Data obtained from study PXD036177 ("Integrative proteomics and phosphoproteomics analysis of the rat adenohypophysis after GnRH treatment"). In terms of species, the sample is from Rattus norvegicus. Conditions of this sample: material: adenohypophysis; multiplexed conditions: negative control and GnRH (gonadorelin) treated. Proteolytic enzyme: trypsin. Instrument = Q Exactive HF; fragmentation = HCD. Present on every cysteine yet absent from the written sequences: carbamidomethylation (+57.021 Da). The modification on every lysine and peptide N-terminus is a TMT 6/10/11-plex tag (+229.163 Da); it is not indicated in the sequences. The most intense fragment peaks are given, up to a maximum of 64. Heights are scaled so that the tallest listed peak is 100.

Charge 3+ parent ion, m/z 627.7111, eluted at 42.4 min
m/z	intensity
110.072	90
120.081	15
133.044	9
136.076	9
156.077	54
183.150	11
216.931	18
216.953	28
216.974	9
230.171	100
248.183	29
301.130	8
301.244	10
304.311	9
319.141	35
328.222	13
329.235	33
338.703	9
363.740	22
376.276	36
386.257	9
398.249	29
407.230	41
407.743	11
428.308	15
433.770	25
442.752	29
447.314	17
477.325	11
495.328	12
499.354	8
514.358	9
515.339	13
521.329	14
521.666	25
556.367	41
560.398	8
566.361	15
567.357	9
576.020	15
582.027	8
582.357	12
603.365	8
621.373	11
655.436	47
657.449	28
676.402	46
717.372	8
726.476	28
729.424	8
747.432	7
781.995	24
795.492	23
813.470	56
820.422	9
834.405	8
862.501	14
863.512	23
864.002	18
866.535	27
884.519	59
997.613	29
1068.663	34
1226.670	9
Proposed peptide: VVAGVASALAHKYH, probability 0.99
Mods: only the fixed ones; Error: +4.1 ppm; Intensity explained: 53%; Cleavages seen: 10 of 13
Explained peaks:
110.07 Imm-H
136.08 Imm-Y
156.08 y1
230.17 whole tag
301.13 y2-H2O
301.24 a1
319.14 y2
329.24 b1
338.70 y3++
407.23 y4++
428.31 b2
442.75 y5++
495.33 internal-HK
521.33 internal-KY
556.37 b4
566.36 internal-AHK
603.37 b11++
655.44 b5
676.40 y3
726.48 b6
729.42 internal-AHKY
782.00 b12++
795.49 b7-H2O
866.54 b8-H2O
1068.66 b10